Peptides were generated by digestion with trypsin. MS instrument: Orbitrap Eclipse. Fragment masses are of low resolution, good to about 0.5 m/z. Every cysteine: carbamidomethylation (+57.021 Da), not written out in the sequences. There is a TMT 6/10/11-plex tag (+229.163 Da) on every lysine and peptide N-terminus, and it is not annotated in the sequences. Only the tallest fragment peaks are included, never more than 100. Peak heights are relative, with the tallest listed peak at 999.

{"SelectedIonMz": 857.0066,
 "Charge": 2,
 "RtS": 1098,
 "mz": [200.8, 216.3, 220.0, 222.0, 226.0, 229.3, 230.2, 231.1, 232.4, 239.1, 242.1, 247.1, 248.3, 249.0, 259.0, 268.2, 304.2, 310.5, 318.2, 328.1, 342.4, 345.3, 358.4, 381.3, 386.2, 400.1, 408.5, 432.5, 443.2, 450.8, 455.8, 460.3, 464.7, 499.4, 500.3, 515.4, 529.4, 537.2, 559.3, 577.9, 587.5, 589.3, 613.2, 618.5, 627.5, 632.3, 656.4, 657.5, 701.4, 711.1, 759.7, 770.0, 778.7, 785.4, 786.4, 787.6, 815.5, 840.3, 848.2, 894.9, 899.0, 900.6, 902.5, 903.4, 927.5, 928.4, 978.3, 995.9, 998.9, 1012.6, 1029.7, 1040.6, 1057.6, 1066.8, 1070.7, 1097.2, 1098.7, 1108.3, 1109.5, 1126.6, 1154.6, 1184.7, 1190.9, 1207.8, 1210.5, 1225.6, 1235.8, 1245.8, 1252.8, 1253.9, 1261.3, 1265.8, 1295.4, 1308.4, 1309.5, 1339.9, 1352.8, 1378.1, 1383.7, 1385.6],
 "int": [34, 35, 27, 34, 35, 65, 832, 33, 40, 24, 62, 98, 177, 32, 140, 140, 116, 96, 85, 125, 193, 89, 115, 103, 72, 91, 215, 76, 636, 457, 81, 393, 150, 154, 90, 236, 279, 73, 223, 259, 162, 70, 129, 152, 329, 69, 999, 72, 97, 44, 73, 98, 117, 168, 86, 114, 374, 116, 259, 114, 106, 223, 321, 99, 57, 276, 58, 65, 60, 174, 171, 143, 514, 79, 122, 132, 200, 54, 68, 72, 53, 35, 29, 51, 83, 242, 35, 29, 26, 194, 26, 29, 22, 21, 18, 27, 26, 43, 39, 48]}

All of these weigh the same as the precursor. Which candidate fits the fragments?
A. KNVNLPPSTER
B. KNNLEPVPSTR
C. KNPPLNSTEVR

Option B.

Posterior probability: 99%
Annotated peaks: 460.3 y4; 559.3 y5; 656.4 y6; 785.4 y7; 1012.6 y9; 1126.6 y10; 587.5 b1; 701.4 b2; 815.5 b3; 1057.6 b5; 529.4 b5²⁺; 1154.6 b6; 577.9 b6²⁺; 1253.9 b7; 627.5 b7²⁺; 770.0 b10²⁺; 345.3 y3-H2O; 1109.5 y10-NH3; 1040.6 b5-NH3; 1235.8 b7-H2O; 787.6 a3; 900.6 a4; 848.2 precursor-H2O²⁺; 657.5 y6+i; 786.4 y7+i